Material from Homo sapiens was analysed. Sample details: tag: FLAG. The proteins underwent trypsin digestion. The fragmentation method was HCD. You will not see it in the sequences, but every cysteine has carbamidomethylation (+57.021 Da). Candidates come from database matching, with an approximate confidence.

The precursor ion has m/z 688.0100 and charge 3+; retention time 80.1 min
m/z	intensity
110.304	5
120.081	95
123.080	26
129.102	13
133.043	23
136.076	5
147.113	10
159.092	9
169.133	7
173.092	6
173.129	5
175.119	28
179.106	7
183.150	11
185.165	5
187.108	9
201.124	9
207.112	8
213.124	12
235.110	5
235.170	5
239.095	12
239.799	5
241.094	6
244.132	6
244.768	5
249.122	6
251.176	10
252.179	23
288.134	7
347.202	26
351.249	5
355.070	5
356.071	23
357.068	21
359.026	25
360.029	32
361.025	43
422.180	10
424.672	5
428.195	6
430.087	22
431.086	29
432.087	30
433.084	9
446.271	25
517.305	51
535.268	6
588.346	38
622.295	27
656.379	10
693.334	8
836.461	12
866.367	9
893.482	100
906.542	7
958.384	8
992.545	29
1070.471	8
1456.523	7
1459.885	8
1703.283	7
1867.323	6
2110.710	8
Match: FSTTSLCCLVGFTAAVATR
How sure: high
Modifications: only the fixed ones
Chemical formula: C89H144N24O28S2
Intensity explained: 45%
Protein: Transmembrane protein 201 (TMEM201, Q5SNT2)
Position in protein: 357-375
Protein's organism: Homo sapiens
Ion assignments: 120.081 -> immonium F, 133.043 -> immonium C(cam), 173.092 -> internal TA, 173.129 -> internal SL-28, 175.119 -> y1, 201.124 -> internal SL, 207.112 -> a2, 235.110 -> b2, 249.122 -> internal FT, 347.202 -> y3, 446.271 -> y4, 517.305 -> y5, 588.346 -> y6, 836.461 -> y8, 893.482 -> y9, 992.545 -> y10, 1070.471 -> b9